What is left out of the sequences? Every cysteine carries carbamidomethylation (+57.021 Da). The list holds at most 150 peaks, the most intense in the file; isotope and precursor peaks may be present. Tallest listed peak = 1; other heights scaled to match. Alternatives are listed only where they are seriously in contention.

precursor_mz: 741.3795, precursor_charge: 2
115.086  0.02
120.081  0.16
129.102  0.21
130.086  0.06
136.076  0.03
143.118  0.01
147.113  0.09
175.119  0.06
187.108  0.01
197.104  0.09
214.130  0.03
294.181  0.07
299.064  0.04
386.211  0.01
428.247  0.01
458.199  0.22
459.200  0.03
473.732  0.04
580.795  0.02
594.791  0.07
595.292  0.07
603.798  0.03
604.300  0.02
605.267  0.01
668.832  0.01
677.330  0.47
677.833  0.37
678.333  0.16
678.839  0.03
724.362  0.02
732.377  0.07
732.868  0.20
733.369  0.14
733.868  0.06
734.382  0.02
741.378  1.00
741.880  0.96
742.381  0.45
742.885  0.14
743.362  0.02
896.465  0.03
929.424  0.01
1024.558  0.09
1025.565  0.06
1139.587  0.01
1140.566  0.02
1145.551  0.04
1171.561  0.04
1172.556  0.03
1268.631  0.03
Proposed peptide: GREDFANRLEFK
Match probability: 0.99
Mass error: +1.5 ppm
Share of listed intensity explained: 76%
Backbone bonds with an ion: 7 of 11
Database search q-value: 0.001
From protein: Eukaryotic translation initiation factor 3 subunit 8 (LMXM_36_6980, E9AUD5)
Protein positions: 121-132
Species: Leishmania mexicana
Precursor neutral mass: 1480.744 Da
Order not shown by the fragments: G1-R2, A6-R8, L9-E10
Annotated peaks:
Imm-F: 120.081
y1-H2O: 129.102
y1-NH3: 130.086
y1: 147.113
b2-NH3: 197.104
b2: 214.130
y2: 294.181
b4: 458.199
b4+i: 459.200
b8²⁺: 473.732
b10²⁺: 594.791
b10²⁺+i: 595.292
b5: 605.267
p-H2O²⁺: 732.377
p-NH3²⁺: 732.868
p-NH3²⁺+i: 733.369
p-NH3²⁺+2i: 733.868
p²⁺: 741.378
p²⁺+i: 741.880
p²⁺+2i: 742.381
p²⁺+3i: 742.885
b8-NH3: 929.424
y8: 1024.558
y8+i: 1025.565
y9: 1139.587
b10-NH3: 1171.561
b10-NH3+i: 1172.556
y10: 1268.631

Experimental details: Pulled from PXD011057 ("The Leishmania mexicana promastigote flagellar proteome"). The sample comes from Leishmania mexicana MHOM/GT/2001/U1103. Calcium shock and shearing, sucrose gradient centrifugation, 1% octylglucoside soluble/insoluble split; SDS-PAGE lanes cut into eight gel slices, TCEP/iodoacetamide, PNGase F deglycosylation, trypsin digestion, C18 desalting; Ultimate 3000 RSLCnano coupled to Q Exactive Orbitrap. Sample conditions: run type: fraction series; time: promastigote stage; material: deflagellated cell bodies; extract: detergent-soluble (1% octylglucoside supernatant); fraction: gel slice 3. Proteins were digested with trypsin. Data were collected on Q Exactive.